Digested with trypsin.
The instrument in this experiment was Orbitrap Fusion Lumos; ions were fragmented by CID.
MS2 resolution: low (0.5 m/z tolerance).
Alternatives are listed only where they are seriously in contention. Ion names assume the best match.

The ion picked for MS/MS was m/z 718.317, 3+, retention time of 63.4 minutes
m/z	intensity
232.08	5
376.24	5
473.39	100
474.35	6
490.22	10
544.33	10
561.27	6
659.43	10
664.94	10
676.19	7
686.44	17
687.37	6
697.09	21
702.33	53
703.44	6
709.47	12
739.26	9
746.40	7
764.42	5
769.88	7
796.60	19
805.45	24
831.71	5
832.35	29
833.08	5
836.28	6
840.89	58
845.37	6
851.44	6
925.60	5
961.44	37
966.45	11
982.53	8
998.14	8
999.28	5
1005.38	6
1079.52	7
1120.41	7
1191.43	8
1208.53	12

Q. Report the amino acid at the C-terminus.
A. That is lysine (K).

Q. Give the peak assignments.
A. 376.24 [y1 +K(tmt)] | 473.39 [y2 +P] | 544.33 [y3 +A] | 659.43 [y10^2+] | 739.26 [y11^2+ +C(cam)] | 925.60 [y15^2+] | 982.53 [y16^2+ +N] | 490.22 [b4] | 561.27 [b5 +A] | 676.19 [b6 +D] | 836.28 [b7 +C(cam)] | 769.88 [b13^2+] | 805.45 [b14^2+ +A] | 840.89 [b15^2+ +A] | 796.60 [b14-H2O^2+ or y12^2+] | 474.35 [y2 isotope]

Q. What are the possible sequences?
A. (ac)-M(ox)NGEADC(cam)PTDLEM(ox)AAPK(tmt)
Confidence: confident
Runners-up: none